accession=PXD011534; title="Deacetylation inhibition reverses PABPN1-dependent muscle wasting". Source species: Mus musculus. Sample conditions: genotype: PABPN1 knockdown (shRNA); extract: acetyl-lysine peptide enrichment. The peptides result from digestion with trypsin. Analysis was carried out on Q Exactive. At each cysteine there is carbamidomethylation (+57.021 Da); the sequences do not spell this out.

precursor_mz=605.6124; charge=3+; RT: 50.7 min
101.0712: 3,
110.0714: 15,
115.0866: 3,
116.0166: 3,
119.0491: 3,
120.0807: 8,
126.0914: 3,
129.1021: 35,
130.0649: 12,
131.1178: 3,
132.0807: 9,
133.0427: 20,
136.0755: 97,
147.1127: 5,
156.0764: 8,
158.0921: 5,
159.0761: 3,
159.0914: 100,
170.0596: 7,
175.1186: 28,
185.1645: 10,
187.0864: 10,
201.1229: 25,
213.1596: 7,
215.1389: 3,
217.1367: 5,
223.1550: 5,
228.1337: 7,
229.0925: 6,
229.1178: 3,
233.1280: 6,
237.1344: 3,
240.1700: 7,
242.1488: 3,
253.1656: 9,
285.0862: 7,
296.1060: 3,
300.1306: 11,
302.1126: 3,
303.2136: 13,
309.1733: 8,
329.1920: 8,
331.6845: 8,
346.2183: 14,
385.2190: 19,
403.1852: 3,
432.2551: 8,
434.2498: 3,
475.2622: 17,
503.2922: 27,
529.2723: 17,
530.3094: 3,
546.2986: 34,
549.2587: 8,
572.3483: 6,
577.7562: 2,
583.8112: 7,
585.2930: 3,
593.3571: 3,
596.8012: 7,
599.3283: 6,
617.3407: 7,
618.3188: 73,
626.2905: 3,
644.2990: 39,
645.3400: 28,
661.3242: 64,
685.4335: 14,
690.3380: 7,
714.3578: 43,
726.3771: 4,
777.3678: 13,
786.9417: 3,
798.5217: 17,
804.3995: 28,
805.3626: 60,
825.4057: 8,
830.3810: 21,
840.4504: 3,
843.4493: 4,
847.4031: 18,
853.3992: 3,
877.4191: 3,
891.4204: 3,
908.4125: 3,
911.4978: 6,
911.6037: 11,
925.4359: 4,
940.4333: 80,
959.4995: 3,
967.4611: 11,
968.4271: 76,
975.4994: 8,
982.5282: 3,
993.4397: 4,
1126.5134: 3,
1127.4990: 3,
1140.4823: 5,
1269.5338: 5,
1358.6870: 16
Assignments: 175.12 y1 +R; 346.22 y2 +K[Carbamyl]; 475.26 y3 +E; 546.30 y4 +A; 661.32 y5 +D; 847.40 y6 +W; 229.12 b2 +DI; 385.22 b3 +R; 645.34 b5 +PY; 805.36 b6 +C; 403.19 b6++; 968.43 b7 +Y; 577.76 b8++ +W; 1269.53 b9 +D; 158.09 y1-NH3; 329.19 y2-NH3; 529.27 y4-NH3; 644.30 y5-NH3; 830.38 y6-NH3; 993.44 y7-NH3; 233.13 b4-NH3++; 201.12 a2; 617.34 a5; 777.37 a6; 940.43 a7; 302.11 internal WD; 530.31 internal IRPY; 133.04 Imm-C(cam); 136.08 Imm-Y; 159.09 Imm-W
Peptide: DIRPYCYWDAEK[Carbamyl]R (confidence 0.90)
Mass error: -2.9 ppm
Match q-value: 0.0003
Source protein: Aspartate aminotransferase, cytoplasmic (Got1, P05201)
Protein positions: 155-167
Observed mass: 1813.815 Da